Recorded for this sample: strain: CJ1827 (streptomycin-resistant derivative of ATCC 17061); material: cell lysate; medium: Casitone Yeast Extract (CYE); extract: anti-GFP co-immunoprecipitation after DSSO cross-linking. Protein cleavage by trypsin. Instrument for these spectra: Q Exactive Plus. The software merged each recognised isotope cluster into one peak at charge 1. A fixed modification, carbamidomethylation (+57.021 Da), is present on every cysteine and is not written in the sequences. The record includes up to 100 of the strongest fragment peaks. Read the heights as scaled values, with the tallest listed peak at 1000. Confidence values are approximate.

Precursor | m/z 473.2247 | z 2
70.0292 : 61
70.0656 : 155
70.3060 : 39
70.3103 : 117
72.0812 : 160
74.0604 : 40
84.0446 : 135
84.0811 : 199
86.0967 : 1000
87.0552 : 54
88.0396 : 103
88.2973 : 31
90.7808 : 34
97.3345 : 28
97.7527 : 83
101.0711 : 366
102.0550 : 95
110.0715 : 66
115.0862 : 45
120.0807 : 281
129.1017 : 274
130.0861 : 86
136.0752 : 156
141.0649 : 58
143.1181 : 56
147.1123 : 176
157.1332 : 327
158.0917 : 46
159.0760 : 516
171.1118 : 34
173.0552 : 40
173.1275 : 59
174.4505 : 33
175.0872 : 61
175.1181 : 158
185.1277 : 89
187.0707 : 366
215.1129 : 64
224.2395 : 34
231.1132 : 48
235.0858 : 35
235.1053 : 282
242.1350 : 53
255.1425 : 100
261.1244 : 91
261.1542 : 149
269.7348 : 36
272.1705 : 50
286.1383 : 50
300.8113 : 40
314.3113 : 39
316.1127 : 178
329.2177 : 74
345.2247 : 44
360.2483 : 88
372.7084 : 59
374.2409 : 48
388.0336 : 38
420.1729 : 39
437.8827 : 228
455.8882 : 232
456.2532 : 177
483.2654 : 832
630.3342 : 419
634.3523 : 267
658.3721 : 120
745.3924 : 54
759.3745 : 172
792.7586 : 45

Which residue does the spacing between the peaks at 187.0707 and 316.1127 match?
The gap is 129.0420, which matches glutamate (E), residue mass 129.0426.

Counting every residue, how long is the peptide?
Residue count: 8.

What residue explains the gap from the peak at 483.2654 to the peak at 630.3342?
A residue mass of 147.0684, that of phenylalanine (F), matches the observed gap of 147.0688.

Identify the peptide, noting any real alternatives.
DAEFPNPR
ID confidence: 0.99

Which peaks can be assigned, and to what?
70.0656  immonium P
84.0446  immonium E-H2O
87.0552  immonium N
88.0396  a1
102.0550  immonium E
120.0807  immonium F
158.0917  y1-NH3
159.0760  a2
175.1181  y1
187.0707  b2
242.1350  y4++
255.1425  y2-NH3
272.1705  y2
316.1127  b3
483.2654  y4
630.3342  y5
759.3745  y6